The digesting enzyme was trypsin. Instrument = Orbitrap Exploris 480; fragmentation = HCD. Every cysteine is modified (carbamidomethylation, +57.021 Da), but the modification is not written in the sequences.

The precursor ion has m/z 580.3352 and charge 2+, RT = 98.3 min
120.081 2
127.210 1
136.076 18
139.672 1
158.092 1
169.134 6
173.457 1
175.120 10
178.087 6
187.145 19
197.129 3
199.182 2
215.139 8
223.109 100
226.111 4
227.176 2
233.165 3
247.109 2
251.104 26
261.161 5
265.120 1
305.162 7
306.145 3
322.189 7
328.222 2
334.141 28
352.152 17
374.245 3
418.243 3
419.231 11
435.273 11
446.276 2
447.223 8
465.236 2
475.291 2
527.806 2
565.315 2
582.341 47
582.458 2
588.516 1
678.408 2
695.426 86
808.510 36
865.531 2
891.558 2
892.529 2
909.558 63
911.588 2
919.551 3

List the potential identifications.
{"SYTIIFLFR": "very strong"}

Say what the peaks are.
[(175.120, "y1"), (322.189, "y2"), (435.273, "y3"), (582.341, "y4"), (695.426, "y5"), (808.510, "y6"), (909.558, "y7"), (251.104, "b2"), (352.152, "b3"), (465.236, "b4"), (158.092, "y1-NH3"), (305.162, "y2-NH3"), (418.243, "y3-NH3"), (565.315, "y4-NH3"), (892.529, "y7-NH3"), (446.276, "y7-H2O^2+"), (527.806, "y8-H2O^2+"), (334.141, "b3-H2O"), (447.223, "b4-H2O"), (223.109, "a2"), (187.145, "int TI-CO"), (197.129, "int TI-H2O"), (199.182, "int II-CO"), (215.139, "int TI"), (227.176, "int II"), (233.165, "int IF-CO"), (247.109, "int YT-H2O"), (261.161, "int IF"), (265.120, "int YT"), (328.222, "int TII"), (374.245, "int IIF"), (475.291, "int TIIF"), (120.081, "F immonium"), (136.076, "Y immonium")]